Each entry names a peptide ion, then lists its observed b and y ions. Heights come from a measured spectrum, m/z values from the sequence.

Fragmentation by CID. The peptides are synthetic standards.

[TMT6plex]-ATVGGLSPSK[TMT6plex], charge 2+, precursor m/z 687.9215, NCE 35
BEGIN PEAKS
  pk 301.21 38 b1+
  pk 376.28 9 y1+
  pk 402.26 14 b2+
  pk 463.31 3 y2+
  pk 501.32 12 b3+
  pk 537.82 4 y9++
  pk 558.34 8 b4+
  pk 560.36 32 y3+
  pk 615.37 13 b5+
  pk 647.39 28 y4+
  pk 728.45 19 b6+
  pk 760.48 5 y5+
  pk 815.48 23 b7+
  pk 817.50 11 y6+
  pk 874.52 36 y7+
  pk 973.59 11 y8+
  pk 999.57 4 b9+
  pk 1074.64 100 y9+
END PEAKS

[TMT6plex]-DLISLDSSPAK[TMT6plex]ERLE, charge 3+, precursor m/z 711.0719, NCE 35
BEGIN PEAKS
  pk 273.65 1 y4++
  pk 345.20 9 b1+
  pk 417.25 6 y3+
  pk 458.28 10 b2+
  pk 536.32 12 y7++
  pk 546.29 2 y4+
  pk 571.37 15 b3+
  pk 579.84 4 y8++
  pk 623.35 100 y9++
  pk 658.40 9 b4+
  pk 680.87 4 y10++
  pk 737.41 2 y11++
  pk 771.48 5 b5+
  pk 780.93 12 y12++
  pk 793.46 4 b11++
  pk 837.47 9 y13++
  pk 857.98 8 b12++
  pk 886.51 66 b6+
  pk 894.01 16 y14++
  pk 903.55 1 y5+
  pk 973.54 4 b7+
  pk 974.58 3 y6+
  pk 1060.57 3 b8+
  pk 1071.64 7 y7+
  pk 1245.70 2 y9+
  pk 1360.73 1 y10+
END PEAKS

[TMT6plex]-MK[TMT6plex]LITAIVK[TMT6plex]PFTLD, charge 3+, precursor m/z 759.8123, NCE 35
BEGIN PEAKS
  pk 247.13 1 y2+
  pk 348.18 1 y3+
  pk 359.74 2 b2++
  pk 361.21 1 b1+
  pk 416.28 14 b3++
  pk 472.82 8 b4++
  pk 475.28 1 y6++
  pk 523.35 16 b5++
  pk 524.82 2 y7++
  pk 558.86 33 b6++
  pk 581.36 2 y8++
  pk 592.30 20 y5+
  pk 615.41 30 b7++
  pk 616.88 4 y9++
  pk 664.94 22 b8++
  pk 667.40 3 y10++
  pk 718.47 4 b2+
  pk 723.94 8 y11++
  pk 831.55 2 b3+
  pk 843.57 100 b9++
  pk 892.10 4 b10++
  pk 944.64 3 b4+
  pk 949.56 14 y6+
  pk 959.11 2 y13++
  pk 965.63 3 b11++
  pk 1016.15 4 b12++
  pk 1045.68 2 b5+
  pk 1048.62 13 y7+
  pk 1116.72 2 b6+
  pk 1161.71 5 y8+
  pk 1229.81 2 b7+
  pk 1232.75 3 y9+
  pk 1328.87 2 b8+
  pk 1333.79 5 y10+
END PEAKS

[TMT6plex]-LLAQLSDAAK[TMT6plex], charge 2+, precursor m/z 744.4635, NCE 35
BEGIN PEAKS
  pk 343.25 34 b1+
  pk 376.28 25 y1+
  pk 447.31 15 y2+
  pk 456.34 41 b2+
  pk 518.35 100 y3+
  pk 527.38 35 b3+
  pk 633.38 14 y4+
  pk 655.43 50 b4+
  pk 720.41 51 y5+
  pk 768.52 33 b5+
  pk 833.49 38 y6+
  pk 855.55 13 b6+
  pk 961.55 24 y7+
  pk 970.58 84 b7+
  pk 1032.59 49 y8+
  pk 1041.61 16 b8+
  pk 1112.65 18 b9+
  pk 1145.67 34 y9+
END PEAKS

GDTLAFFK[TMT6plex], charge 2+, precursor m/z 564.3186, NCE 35
BEGIN PEAKS
  pk 274.10 3 b3+
  pk 376.28 58 y1+
  pk 387.19 9 b4+
  pk 427.77 5 y5++
  pk 458.22 47 b5+
  pk 478.29 4 y6++
  pk 523.34 100 y2+
  pk 535.81 30 y7++
  pk 605.29 63 b6+
  pk 670.41 100 y3+
  pk 741.45 37 y4+
  pk 752.36 38 b7+
  pk 854.53 3 y5+
END PEAKS

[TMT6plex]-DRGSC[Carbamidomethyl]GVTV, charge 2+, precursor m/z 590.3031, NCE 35
BEGIN PEAKS
  pk 219.13 1 y2+
  pk 345.20 2 b1+
  pk 431.71 3 b6++
  pk 481.24 5 b7++
  pk 531.76 8 b8++
  pk 558.32 100 b3+
  pk 835.41 2 y8+
  pk 961.47 2 b7+
END PEAKS

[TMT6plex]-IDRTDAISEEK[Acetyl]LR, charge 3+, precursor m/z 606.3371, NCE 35
BEGIN PEAKS
  pk 175.12 1 y1+
  pk 229.66 5 y3++
  pk 288.20 1 y2+
  pk 294.18 2 y4++
  pk 307.69 5 b3++
  pk 343.25 2 b1+
  pk 358.70 3 y5++
  pk 415.73 100 b5++
  pk 451.25 8 b6++
  pk 458.28 20 b2+
  pk 494.28 5 y8++
  pk 507.79 9 b7++
  pk 551.79 5 y9++
  pk 587.35 14 y4+
  pk 615.83 8 b9++
  pk 680.35 29 b10++
  pk 716.39 5 y5+
  pk 737.88 3 y12++
  pk 765.40 25 b11++
  pk 803.43 22 y6+
  pk 821.95 8 b12++
  pk 830.46 21 b5+
  pk 901.49 1 b6+
  pk 916.51 6 y7+
  pk 987.55 36 y8+
  pk 1102.57 1 y9+
  pk 1203.62 2 y10+
END PEAKS

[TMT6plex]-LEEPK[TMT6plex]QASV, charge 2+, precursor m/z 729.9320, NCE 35
BEGIN PEAKS
  pk 343.25 18 b1+
  pk 381.24 4 y5++
  pk 429.77 4 y6++
  pk 472.30 65 b2+
  pk 494.29 11 y7++
  pk 528.33 27 b5++
  pk 558.81 4 y8++
  pk 592.36 61 b6++
  pk 601.34 77 b3+
  pk 627.88 69 b7++
  pk 671.39 80 b8++
  pk 698.39 35 b4+
  pk 761.47 3 y5+
  pk 858.52 100 y6+
  pk 987.57 35 y7+
  pk 1055.65 3 b5+
  pk 1116.61 40 y8+
  pk 1183.71 2 b6+
END PEAKS

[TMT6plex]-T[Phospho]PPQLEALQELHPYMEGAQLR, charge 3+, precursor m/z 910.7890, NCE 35
BEGIN PEAKS
  pk 411.18 9 b1+
  pk 416.26 1 y3+
  pk 487.30 1 y4+
  pk 532.76 2 y9++
  pk 544.32 4 y5+
  pk 601.29 3 y10++
  pk 605.29 2 b3+
  pk 657.83 3 y11++
  pk 673.36 3 y6+
  pk 722.36 7 y12++
  pk 733.35 5 b4+
  pk 786.39 4 y13++
  pk 804.40 7 y7+
  pk 833.92 13 b12++
  pk 842.93 6 y14++
  pk 846.43 10 b5+
  pk 878.45 100 y15++
  pk 882.45 26 b13++
  pk 942.97 3 y16++
  pk 963.98 2 b14++
  pk 967.47 4 y8+
  pk 975.47 5 b6+
  pk 999.51 2 y17++
  pk 1029.50 2 b15++
  pk 1046.51 4 b7+
  pk 1063.54 3 y18++
  pk 1064.52 32 y9+
  pk 1094.02 2 b16++
  pk 1112.06 2 y19++
  pk 1122.53 2 b17++
  pk 1158.05 2 b18++
  pk 1159.60 4 b8+
  pk 1160.59 75 y20++
  pk 1201.58 10 y10+
  pk 1222.08 2 b19++
  pk 1278.62 2 b20++
  pk 1287.65 5 b9+
  pk 1314.66 3 y11+
  pk 1416.70 1 b10+
  pk 1443.70 2 y12+
  pk 1529.78 3 b11+
  pk 1571.76 1 y13+
END PEAKS

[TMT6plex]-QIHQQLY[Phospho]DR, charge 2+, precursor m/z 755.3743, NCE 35
BEGIN PEAKS
  pk 290.15 7 y2+
  pk 358.23 87 b1+
  pk 368.72 2 b4++
  pk 432.75 23 b5++
  pk 451.69 1 y6++
  pk 471.31 82 b2+
  pk 489.29 43 b6++
  pk 520.22 2 y7++
  pk 533.18 27 y3+
  pk 576.76 3 y8++
  pk 608.37 76 b3+
  pk 610.80 11 b7++
  pk 646.26 42 y4+
  pk 668.32 41 b8++
  pk 736.43 45 b4+
  pk 864.49 42 b5+
  pk 902.38 3 y6+
  pk 977.57 39 b6+
  pk 1039.44 100 y7+
  pk 1152.52 56 y8+
  pk 1220.60 18 b7+
  pk 1335.63 93 b8+
END PEAKS

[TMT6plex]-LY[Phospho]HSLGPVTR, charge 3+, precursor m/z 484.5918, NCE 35
BEGIN PEAKS
  pk 175.12 5 y1+
  pk 236.65 2 y4++
  pk 265.16 1 y5++
  pk 276.17 3 y2+
  pk 343.25 3 b1+
  pk 362.18 66 b3++
  pk 365.22 4 y7++
  pk 375.24 3 y3+
  pk 405.69 75 b4++
  pk 433.75 4 y8++
  pk 462.23 38 b5++
  pk 472.29 48 y4+
  pk 490.74 6 b6++
  pk 529.31 100 y5+
  pk 539.27 3 b7++
  pk 586.28 3 b2+
  pk 588.80 6 b8++
  pk 639.33 6 b9++
  pk 642.39 33 y6+
  pk 723.34 12 b3+
  pk 729.43 26 y7+
  pk 810.37 1 b4+
  pk 980.48 1 b6+
END PEAKS

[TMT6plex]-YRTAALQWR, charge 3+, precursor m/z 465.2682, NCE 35
BEGIN PEAKS
  pk 175.12 25 y1+
  pk 245.13 1 y3++
  pk 275.17 40 b2++
  pk 301.67 5 y4++
  pk 325.69 14 b3++
  pk 361.20 36 y2+
  pk 393.23 15 b1+
  pk 396.73 21 b5++
  pk 423.24 1 y7++
  pk 453.27 35 b6++
  pk 489.26 54 y3+
  pk 501.29 6 y8++
  pk 517.30 100 b7++
  pk 549.33 1 b2+
  pk 602.34 76 y4+
  pk 610.34 68 b8++
  pk 673.38 42 y5+
  pk 721.42 1 b4+
  pk 744.42 24 y6+
  pk 792.46 4 b5+
  pk 845.46 18 y7+
  pk 905.54 7 b6+
  pk 1033.60 13 b7+
END PEAKS